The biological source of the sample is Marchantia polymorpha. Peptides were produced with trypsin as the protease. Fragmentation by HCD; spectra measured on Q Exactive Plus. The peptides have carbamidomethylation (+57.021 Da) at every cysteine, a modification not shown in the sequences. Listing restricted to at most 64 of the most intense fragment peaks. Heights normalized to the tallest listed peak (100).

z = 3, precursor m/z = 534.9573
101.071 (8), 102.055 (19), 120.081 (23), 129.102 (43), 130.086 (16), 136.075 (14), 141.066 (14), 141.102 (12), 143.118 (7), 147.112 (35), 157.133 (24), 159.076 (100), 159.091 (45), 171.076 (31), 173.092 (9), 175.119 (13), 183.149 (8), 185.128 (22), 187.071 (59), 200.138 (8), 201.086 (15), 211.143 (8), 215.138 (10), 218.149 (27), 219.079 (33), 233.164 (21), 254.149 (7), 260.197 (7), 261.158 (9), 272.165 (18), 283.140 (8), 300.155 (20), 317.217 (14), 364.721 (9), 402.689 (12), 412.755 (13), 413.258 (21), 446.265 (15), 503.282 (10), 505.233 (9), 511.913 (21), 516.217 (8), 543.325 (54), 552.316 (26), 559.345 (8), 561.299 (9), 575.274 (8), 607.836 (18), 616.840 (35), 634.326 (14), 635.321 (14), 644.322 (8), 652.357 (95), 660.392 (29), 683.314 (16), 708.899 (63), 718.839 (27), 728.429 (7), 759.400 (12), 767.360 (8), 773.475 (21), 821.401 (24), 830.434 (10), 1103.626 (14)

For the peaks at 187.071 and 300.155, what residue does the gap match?
The distance between the peaks is 113.084, which fits the residue mass of leucine or isoleucine (L/I), 113.084.

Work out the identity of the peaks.
147.112 y1 +K
218.149 y2 +A
317.217 y3 +V
559.345 y5 +LE
660.392 y6 +T
773.475 y7 +I
1103.626 y10 +SDK
552.316 y10^2
616.840 y11^2 +E
652.357 y12^2 +A
708.899 y13^2 +L
187.071 b2 +DA
300.155 b3 +L
129.102 y1-H2O
130.086 y1-NH3
200.138 y2-H2O
607.836 y11-H2O^2
159.076 a2
157.133 int. AL-CO
173.092 int. AE-CO
185.128 int. AL
201.086 int. AE
215.138 int. IT
102.055 imm(E)

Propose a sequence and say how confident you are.
DALAESDKITLEVAK, probability 99%